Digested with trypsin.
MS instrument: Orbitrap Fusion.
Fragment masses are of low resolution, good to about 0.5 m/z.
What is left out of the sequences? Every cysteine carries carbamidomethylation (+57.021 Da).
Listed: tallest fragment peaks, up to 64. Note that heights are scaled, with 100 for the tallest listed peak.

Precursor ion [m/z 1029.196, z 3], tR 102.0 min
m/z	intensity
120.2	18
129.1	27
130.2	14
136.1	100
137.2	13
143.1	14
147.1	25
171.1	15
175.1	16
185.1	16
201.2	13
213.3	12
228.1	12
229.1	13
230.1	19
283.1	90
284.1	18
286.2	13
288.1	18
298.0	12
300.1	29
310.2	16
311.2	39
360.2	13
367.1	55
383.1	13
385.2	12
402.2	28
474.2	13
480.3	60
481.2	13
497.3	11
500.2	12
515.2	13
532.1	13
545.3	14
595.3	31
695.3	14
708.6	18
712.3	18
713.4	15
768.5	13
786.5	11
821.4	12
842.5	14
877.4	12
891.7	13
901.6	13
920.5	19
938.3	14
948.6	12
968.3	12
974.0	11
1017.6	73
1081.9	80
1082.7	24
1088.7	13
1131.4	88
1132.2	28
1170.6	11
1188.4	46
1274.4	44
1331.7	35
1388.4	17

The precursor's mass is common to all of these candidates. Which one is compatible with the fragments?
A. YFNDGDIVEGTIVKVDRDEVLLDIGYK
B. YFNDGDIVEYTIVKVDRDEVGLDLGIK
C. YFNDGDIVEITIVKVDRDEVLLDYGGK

A, which is YFNDGDIVEGTIVKVDRDEVLLDIGYK. Count the b and y ions that match: 16 for A, 9 for B and 10 for C.

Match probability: 99%
Ions assigned:
imm(F)	120.2
y1-H2O+	129.1
imm(Y)	136.1
y1+	147.1
b3++	213.3
a2+	283.1
y2+	310.2
b2+	311.2
y3+	367.1
y4+	480.3
y4+ iso1	481.2
y5+	595.3
b6-NH3+	695.3
b6+ or b13++	712.3
y7+	821.4
y8+	920.5
y16++	938.3
y19++	1081.9
y20++	1131.4
y24++	1331.7
y25++	1388.4